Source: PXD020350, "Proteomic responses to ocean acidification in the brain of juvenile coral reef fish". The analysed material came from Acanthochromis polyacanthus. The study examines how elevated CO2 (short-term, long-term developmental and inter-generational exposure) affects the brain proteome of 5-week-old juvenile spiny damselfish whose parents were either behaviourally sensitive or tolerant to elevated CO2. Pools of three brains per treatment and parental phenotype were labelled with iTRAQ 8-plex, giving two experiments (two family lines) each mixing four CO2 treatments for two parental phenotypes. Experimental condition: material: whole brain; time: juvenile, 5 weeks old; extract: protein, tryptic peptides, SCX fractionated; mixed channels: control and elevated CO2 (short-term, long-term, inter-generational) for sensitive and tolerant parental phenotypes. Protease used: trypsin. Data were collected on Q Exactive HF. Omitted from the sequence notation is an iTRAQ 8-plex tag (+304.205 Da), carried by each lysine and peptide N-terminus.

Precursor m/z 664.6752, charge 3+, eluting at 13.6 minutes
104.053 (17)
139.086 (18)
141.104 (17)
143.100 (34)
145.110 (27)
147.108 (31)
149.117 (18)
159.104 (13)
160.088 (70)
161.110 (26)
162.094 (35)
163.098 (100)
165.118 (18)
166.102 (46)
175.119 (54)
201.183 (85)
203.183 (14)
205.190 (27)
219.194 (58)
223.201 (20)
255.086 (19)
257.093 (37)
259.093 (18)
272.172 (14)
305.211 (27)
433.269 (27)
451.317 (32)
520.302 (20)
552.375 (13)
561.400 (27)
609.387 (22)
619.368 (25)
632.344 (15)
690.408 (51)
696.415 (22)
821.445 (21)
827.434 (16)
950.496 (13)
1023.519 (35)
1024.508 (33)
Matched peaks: {"451.32": "y1 +K", "609.39": "y3 +GT", "696.42": "y4 +S", "433.27": "b1 +Q", "520.30": "b2 +S", "619.37": "b3 +V", "690.41": "b4 +A", "821.45": "b5 +M", "950.50": "b6 +E", "1024.51": "y8-H2O", "104.05": "imm. M", "305.21": "tag ion"}
Match: QSVAMESDGSSGTK - confident, 99%
Mods: only the fixed ones; Chemical formula: C67[13C]14H138N22[15N]2O31S; Theoretical neutral mass: 1991.0091 Da; Precursor mass error: -2.7 ppm; Matched intensity: 25%; Bond coverage: 9 of 13; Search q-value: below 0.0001; Protein: Phosphatidylcholine transfer protein (A0A3Q1FNX9); Protein positions: 160-173; Species: Acanthochromis polyacanthus; Order taken from the database: S7-S10, G12-T13